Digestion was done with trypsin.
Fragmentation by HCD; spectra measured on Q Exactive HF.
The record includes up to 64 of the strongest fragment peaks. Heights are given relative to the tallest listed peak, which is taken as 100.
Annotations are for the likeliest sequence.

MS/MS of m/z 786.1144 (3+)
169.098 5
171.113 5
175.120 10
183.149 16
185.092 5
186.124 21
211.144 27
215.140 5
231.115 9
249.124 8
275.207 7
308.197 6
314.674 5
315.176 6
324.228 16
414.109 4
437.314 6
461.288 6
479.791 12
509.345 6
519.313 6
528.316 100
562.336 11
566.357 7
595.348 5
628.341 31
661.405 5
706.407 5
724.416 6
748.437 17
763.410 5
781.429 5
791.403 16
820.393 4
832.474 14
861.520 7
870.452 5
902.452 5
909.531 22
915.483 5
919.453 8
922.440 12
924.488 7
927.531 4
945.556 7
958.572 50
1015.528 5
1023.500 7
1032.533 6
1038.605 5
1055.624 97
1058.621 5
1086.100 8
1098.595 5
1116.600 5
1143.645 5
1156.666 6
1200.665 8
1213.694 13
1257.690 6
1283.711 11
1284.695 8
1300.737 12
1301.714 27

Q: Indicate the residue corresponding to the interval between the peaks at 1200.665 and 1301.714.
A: Peak-to-peak difference 101.049; matches threonine (T), residue mass 101.048.

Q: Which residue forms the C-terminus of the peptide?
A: Lysine (K).

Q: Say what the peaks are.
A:
  169.098 b2-NH3
  183.149 internal PL-CO
  186.124 b2
  211.144 internal PL
  231.115 internal TF-H2O
  249.124 internal TF
  275.207 y2
  308.197 internal PPI
  324.228 internal PLI
  437.314 internal PLIL
  461.288 y3
  479.791 y8++
  509.345 b5
  519.313 y9-H2O++
  528.316 y9++
  562.336 y4
  566.357 internal PLILE
  595.348 internal PPISVT
  661.405 y5
  748.437 y6
  861.520 y7
  909.531 b9
  915.483 y17-H2O++
  924.488 y17++
  958.572 y8
  1038.605 b10-H2O
  1055.624 y9
  1086.100 y20++
  1143.645 b11
  1156.666 y10
  1200.665 b12
  1213.694 y11
  1283.711 b13-H2O
  1284.695 b13-NH3
  1300.737 y12
  1301.714 b13

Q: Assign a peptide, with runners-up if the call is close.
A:
- GKPLILEGTFSGTPPISVTWKK (near certain)